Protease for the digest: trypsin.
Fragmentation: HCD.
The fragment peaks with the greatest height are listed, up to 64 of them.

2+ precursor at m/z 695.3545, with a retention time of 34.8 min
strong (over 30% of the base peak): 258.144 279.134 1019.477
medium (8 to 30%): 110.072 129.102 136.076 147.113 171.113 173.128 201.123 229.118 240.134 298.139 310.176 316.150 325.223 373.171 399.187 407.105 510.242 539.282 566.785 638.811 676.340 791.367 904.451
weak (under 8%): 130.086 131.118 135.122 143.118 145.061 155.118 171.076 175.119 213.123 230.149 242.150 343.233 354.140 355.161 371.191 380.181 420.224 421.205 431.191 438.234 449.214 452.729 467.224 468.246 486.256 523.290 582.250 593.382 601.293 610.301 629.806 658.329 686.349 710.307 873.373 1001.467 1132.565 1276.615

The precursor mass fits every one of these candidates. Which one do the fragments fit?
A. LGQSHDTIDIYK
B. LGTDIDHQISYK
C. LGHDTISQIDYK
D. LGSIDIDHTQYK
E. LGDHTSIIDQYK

LGSIDIDHTQYK, listed as D. The b and y ion matches total 6 for A, 6 for B, 6 for C, 18 for D and 7 for E.

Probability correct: 99%
Fragment matches:
  110.072 imm. H
  129.102 y1-H2O
  130.086 y1-NH3
  136.076 imm. Y
  143.118 a2
  145.061 int GS
  147.113 y1
  171.113 b2
  173.128 int SI-CO
  201.123 int SI
  229.118 int ID
  230.149 a3
  240.134 b3-H2O
  258.144 b3
  298.139 int SID-H2O
  310.176 y2
  316.150 int SID
  354.140 int DHT
  373.171 int GSID
  420.224 y3-H2O
  421.205 y3-NH3
  438.234 y3
  452.729 y7++
  467.224 int IDHT
  468.246 b5-H2O
  486.256 b5
  510.242 y8++
  539.282 y4
  566.785 y9++
  601.293 y10-H2O++
  610.301 y10++
  629.806 y11-H2O++
  638.811 y11++
  658.329 y5-H2O
  676.340 y5
  686.349 precursor-H2O++
  791.367 y6
  904.451 y7
  1001.467 y8-H2O
  1019.477 y8
  1132.565 y9
  1276.615 y11